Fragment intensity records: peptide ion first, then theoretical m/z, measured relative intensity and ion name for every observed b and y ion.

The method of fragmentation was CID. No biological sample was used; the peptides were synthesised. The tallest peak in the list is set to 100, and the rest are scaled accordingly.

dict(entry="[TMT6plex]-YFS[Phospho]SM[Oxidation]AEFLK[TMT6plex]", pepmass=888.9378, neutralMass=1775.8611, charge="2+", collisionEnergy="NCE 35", ms2=[
    (794.33, 100.0, "b4"),
    (376.28, 17.0, "y1"),
    (1070.58, 13.0, "y7"),
    (636.43, 10.0, "y3"),
    (765.47, 8.0, "y4"),
    (836.51, 7.0, "y5"),
    (540.30, 6.0, "b2"),
    (1401.60, 6.0, "b9"),
    (393.23, 5.0, "b1"),
    (489.36, 4.0, "y2"),
    (1141.45, 4.0, "b7"),
    (1288.52, 4.0, "b8"),
    (941.37, 2.0, "b5"),
    (983.54, 2.0, "y6"),
    (1012.40, 2.0, "b6"),
    (1237.57, 2.0, "y8"),
    (1384.64, 2.0, "y9"),
    (619.29, 1.0, "y8++"),
    (707.30, 1.0, "b3")
])

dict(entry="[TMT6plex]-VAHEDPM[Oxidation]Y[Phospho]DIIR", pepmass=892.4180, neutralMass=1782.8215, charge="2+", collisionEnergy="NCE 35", ms2=[
    (781.40, 100.0, "b5"),
    (1003.43, 61.0, "y7"),
    (401.29, 13.0, "y3"),
    (666.38, 11.0, "b4"),
    (1384.56, 10.0, "y10"),
    (1118.46, 8.0, "y8"),
    (329.24, 6.0, "b1"),
    (400.28, 6.0, "b2"),
    (537.33, 6.0, "b3"),
    (1383.55, 6.0, "b9"),
    (1455.60, 5.0, "y11"),
    (692.78, 3.0, "y10++"),
    (728.30, 3.0, "y11++"),
    (906.38, 3.0, "y6"),
    (516.31, 2.0, "y4"),
    (805.36, 2.0, "b11++"),
    (1609.72, 2.0, "b11"),
    (748.82, 1.0, "b10++"),
    (759.34, 1.0, "y5"),
    (878.46, 1.0, "b6"),
    (1268.52, 1.0, "b8")
])

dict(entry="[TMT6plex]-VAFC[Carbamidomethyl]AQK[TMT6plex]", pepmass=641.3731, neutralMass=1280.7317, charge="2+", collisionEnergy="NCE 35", ms2=[
    (953.51, 100.0, "y6"),
    (882.47, 54.0, "y5"),
    (329.24, 47.0, "b1"),
    (735.40, 45.0, "y4"),
    (400.28, 43.0, "b2"),
    (547.34, 32.0, "b3"),
    (376.28, 31.0, "y1"),
    (575.37, 29.0, "y3"),
    (906.47, 23.0, "b6"),
    (504.33, 21.0, "y2"),
    (778.41, 18.0, "b5"),
    (707.37, 17.0, "b4"),
    (477.26, 2.0, "y6++"),
    (368.20, 1.0, "y4++")
])

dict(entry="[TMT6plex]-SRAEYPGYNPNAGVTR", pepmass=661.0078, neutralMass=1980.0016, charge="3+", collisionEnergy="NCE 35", ms2=[
    (714.39, 100.0, "y7"),
    (634.32, 94.0, "b9++"),
    (337.20, 37.3, "b4++"),
    (803.89, 32.8, "b13++"),
    (577.30, 31.3, "b8++"),
    (828.43, 28.4, "y8"),
    (739.86, 22.4, "b11++"),
    (853.43, 19.4, "b14++"),
    (432.26, 17.9, "y4"),
    (496.25, 17.9, "y9++"),
    (503.29, 17.9, "y5"),
    (573.29, 17.9, "y11++"),
    (617.34, 17.9, "y6"),
    (418.73, 16.4, "b5++"),
    (357.70, 14.9, "y7++"),
    (1145.57, 14.9, "y11"),
    (682.84, 13.4, "b10++"),
    (836.45, 13.4, "b5"),
    (903.95, 11.9, "b15++"),
    (1267.63, 11.9, "b9"),
    (775.38, 10.4, "b12++"),
    (991.50, 10.4, "y9"),
    (990.52, 9.0, "b7"),
    (1048.52, 9.0, "y10"),
    (467.25, 7.5, "b6++"),
    (673.38, 7.5, "b4"),
    (1153.58, 7.5, "b8"),
    (1308.63, 6.0, "y12"),
    (237.16, 4.5, "b2++"),
    (272.67, 3.0, "b3++"),
    (276.17, 3.0, "y2"),
    (414.72, 3.0, "y8++"),
    (375.24, 1.5, "y3"),
    (473.30, 1.5, "b2"),
    (544.34, 1.5, "b3"),
    (832.91, 1.5, "y15++")
])

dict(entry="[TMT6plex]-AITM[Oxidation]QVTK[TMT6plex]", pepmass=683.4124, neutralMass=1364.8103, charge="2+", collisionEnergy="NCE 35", ms2=[
    (662.37, 100.0, "b4"),
    (477.32, 58.0, "y2"),
    (414.29, 52.0, "b2"),
    (376.28, 51.0, "y1"),
    (952.53, 43.0, "y6"),
    (889.50, 42.0, "b6"),
    (301.21, 37.0, "b1"),
    (576.39, 31.0, "y3"),
    (515.34, 29.0, "b3"),
    (704.45, 23.0, "y4"),
    (790.43, 20.0, "b5"),
    (990.55, 19.0, "b7"),
    (1065.62, 19.0, "y7"),
    (851.49, 12.0, "y5"),
    (476.77, 5.0, "y6++"),
    (533.31, 5.0, "y7++"),
    (426.25, 2.0, "y5++")
])

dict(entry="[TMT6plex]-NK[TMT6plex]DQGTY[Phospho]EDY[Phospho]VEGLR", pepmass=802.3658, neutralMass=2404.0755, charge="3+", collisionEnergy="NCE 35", ms2=[
    (408.69, 100.0, "y6++"),
    (472.78, 27.0, "b4++"),
    (816.50, 27.0, "b3"),
    (1030.94, 19.0, "b12++"),
    (737.85, 15.0, "b8++"),
    (345.22, 14.0, "y3"),
    (731.27, 10.0, "y11++"),
    (673.33, 9.0, "b7++"),
    (1059.45, 9.0, "b13++"),
    (474.27, 8.0, "y4"),
    (501.29, 7.0, "b5++"),
    (795.30, 7.0, "y12++"),
    (1115.99, 7.0, "b14++"),
    (551.82, 6.0, "b6++"),
    (916.88, 6.0, "b10++"),
    (966.42, 6.0, "b11++"),
    (351.24, 5.0, "b2++"),
    (931.39, 5.0, "y7"),
    (1461.53, 4.0, "y11"),
    (344.21, 3.0, "b1"),
    (530.72, 3.0, "y8++"),
    (573.34, 3.0, "y5"),
    (944.56, 3.0, "b4"),
    (1102.63, 3.0, "b6"),
    (1474.70, 3.0, "b8"),
    (701.47, 2.0, "b2"),
    (852.81, 2.0, "y13++"),
    (1001.58, 2.0, "b5"),
    (1060.43, 2.0, "y8"),
    (1303.46, 2.0, "y9"),
    (1404.51, 2.0, "y10"),
    (288.20, 1.0, "y2"),
    (702.76, 1.0, "y10++")
])

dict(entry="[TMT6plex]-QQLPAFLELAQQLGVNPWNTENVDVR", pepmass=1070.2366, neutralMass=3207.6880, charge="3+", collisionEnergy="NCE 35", ms2=[
    (1343.63, 100.0, "y11"),
    (1229.59, 83.0, "y10"),
    (389.21, 34.1, "y3"),
    (934.97, 34.1, "y16++"),
    (599.37, 31.9, "b3"),
    (1499.72, 29.8, "y13"),
    (1866.07, 27.7, "b15"),
    (832.42, 25.5, "y7"),
    (1340.78, 25.5, "b10"),
    (1468.84, 21.3, "b11"),
    (946.46, 17.0, "y8"),
    (1156.66, 17.0, "b8"),
    (1269.74, 17.0, "b9"),
    (602.33, 14.9, "y5"),
    (731.37, 14.9, "y6"),
    (914.53, 14.9, "b6"),
    (1027.61, 14.9, "b7"),
    (1709.98, 12.8, "b13"),
    (767.46, 10.6, "b5"),
    (486.29, 8.5, "b2"),
    (672.32, 8.5, "y11++"),
    (1132.54, 8.5, "y9"),
    (1442.70, 8.5, "y12"),
    (1596.89, 8.5, "b12"),
    (1980.11, 8.5, "b16"),
    (488.28, 6.4, "y4"),
    (806.91, 6.4, "y14++"),
    (1612.81, 4.3, "y14"),
    (615.30, 2.1, "y10++"),
    (750.37, 2.1, "y13++"),
    (870.94, 2.1, "y15++"),
    (1362.21, 2.1, "y24++"),
    (1767.00, 2.1, "b14"),
    (1868.92, 2.1, "y16")
])

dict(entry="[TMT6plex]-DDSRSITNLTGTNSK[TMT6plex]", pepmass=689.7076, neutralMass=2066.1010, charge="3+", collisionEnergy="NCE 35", ms2=[
    (804.45, 100.0, "y13++"),
    (460.22, 48.0, "b2"),
    (735.42, 24.0, "y5"),
    (836.47, 18.0, "y6"),
    (678.40, 15.0, "y4"),
    (577.35, 13.0, "y3"),
    (616.33, 12.0, "b9++"),
    (666.85, 12.0, "b10++"),
    (861.96, 12.0, "y14++"),
    (559.79, 11.0, "b8++"),
    (463.31, 10.0, "y2"),
    (345.20, 8.0, "b1"),
    (802.91, 8.0, "b13++"),
    (376.28, 6.0, "y1"),
    (846.42, 5.0, "b14++"),
    (949.55, 5.0, "y7"),
    (695.36, 4.0, "b11++"),
    (352.18, 3.0, "b4++"),
    (745.89, 3.0, "b12++"),
    (395.70, 2.0, "b5++"),
    (452.24, 2.0, "b6++"),
    (502.76, 2.0, "b7++"),
    (547.26, 2.0, "b3"),
    (1063.59, 2.0, "y8"),
    (903.47, 1.0, "b6"),
    (1118.56, 1.0, "b8"),
    (1164.64, 1.0, "y9"),
    (1231.65, 1.0, "b9"),
    (1364.76, 1.0, "y11")
])

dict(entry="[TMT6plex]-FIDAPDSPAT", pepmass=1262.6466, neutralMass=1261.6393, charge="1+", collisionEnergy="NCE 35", ms2=[
    (605.35, 100.0, "b3"),
    (888.47, 94.0, "b6"),
    (676.39, 49.0, "b4"),
    (975.50, 42.0, "b7"),
    (1143.59, 28.0, "b9"),
    (490.32, 9.0, "b2"),
    (377.24, 5.0, "b1"),
    (658.30, 5.0, "y7"),
    (587.27, 3.0, "y6"),
    (773.44, 3.0, "b5"),
    (1072.55, 3.0, "b8"),
    (886.42, 1.0, "y9")
])

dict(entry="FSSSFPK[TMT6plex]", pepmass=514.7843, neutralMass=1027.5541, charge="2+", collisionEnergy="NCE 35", ms2=[
    (473.33, 100.0, "y2"),
    (556.24, 29.0, "b5"),
    (376.28, 8.0, "y1"),
    (620.40, 8.0, "y3"),
    (397.73, 4.0, "y5++"),
    (794.46, 4.0, "y5"),
    (235.11, 3.0, "b2"),
    (409.17, 3.0, "b4"),
    (707.43, 3.0, "y4"),
    (653.29, 2.0, "b6"),
    (322.14, 1.0, "b3")
])

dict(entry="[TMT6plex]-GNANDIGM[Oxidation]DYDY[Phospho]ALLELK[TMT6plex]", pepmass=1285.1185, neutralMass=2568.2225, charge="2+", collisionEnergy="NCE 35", ms2=[
    (701.34, 100.0, "b5"),
    (1436.73, 65.0, "y9"),
    (1158.64, 62.0, "y7"),
    (1133.51, 50.0, "b9"),
    (814.43, 35.0, "b6"),
    (1411.60, 35.0, "b11"),
    (1868.90, 35.0, "y13"),
    (618.40, 27.0, "y3"),
    (489.36, 25.0, "y2"),
    (915.61, 23.0, "y6"),
    (1755.81, 23.0, "y12"),
    (731.49, 22.0, "y4"),
    (376.28, 19.0, "y1"),
    (871.45, 16.0, "b7"),
    (1018.48, 15.0, "b8"),
    (1142.03, 15.0, "y17++"),
    (1951.83, 15.0, "b15"),
    (1049.49, 14.0, "y15++"),
    (1551.75, 14.0, "y10"),
    (586.31, 13.0, "b4"),
    (844.57, 11.0, "y5"),
    (1838.75, 10.0, "b14"),
    (472.27, 9.0, "b3"),
    (1654.63, 9.0, "b12"),
    (1085.00, 8.0, "y16++"),
    (934.95, 7.0, "y13++"),
    (1725.67, 7.0, "b13"),
    (718.87, 6.0, "y9++"),
    (1273.66, 6.0, "y8"),
    (401.23, 5.0, "b2"),
    (849.90, 5.0, "y11++"),
    (1296.57, 5.0, "b10"),
    (1698.79, 5.0, "y11"),
    (1983.92, 5.0, "y14"),
    (878.41, 4.0, "y12++"),
    (992.46, 3.0, "y14++"),
    (776.38, 1.0, "y10++")
])

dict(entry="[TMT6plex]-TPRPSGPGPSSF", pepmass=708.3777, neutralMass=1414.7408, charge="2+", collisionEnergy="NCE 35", ms2=[
    (1085.54, 100.0, "y11"),
    (625.84, 49.0, "b11++"),
    (331.22, 31.0, "b1"),
    (582.32, 27.0, "b10++"),
    (591.28, 24.0, "y6"),
    (832.38, 20.0, "y9"),
    (648.30, 16.0, "y7"),
    (584.37, 12.0, "b3"),
    (825.48, 12.0, "b6"),
    (437.20, 10.0, "y4"),
    (979.55, 9.0, "b8"),
    (538.81, 8.0, "b9++"),
    (543.27, 8.0, "y11++"),
    (490.28, 6.0, "b8++"),
    (681.42, 4.0, "b4"),
    (768.46, 4.0, "b5"),
    (253.12, 3.0, "y2"),
    (1163.64, 3.0, "b10"),
    (413.24, 2.0, "b6++"),
    (461.77, 2.0, "b7++"),
    (494.22, 2.0, "y5"),
    (988.48, 2.0, "y10"),
    (494.75, 1.0, "y10++"),
    (1076.60, 1.0, "b9")
])

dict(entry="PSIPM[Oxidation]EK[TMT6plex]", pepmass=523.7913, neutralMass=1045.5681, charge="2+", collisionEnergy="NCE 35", ms2=[
    (375.21, 100.0, "y4++"),
    (749.41, 72.0, "y4"),
    (431.75, 19.0, "y5++"),
    (505.32, 9.0, "y2"),
    (298.18, 8.0, "b3"),
    (376.28, 8.0, "y1"),
    (185.09, 4.0, "b2"),
    (652.35, 3.0, "y3"),
    (671.31, 2.0, "b6"),
    (395.23, 1.0, "b4"),
    (475.26, 1.0, "y6++"),
    (862.49, 1.0, "y5")
])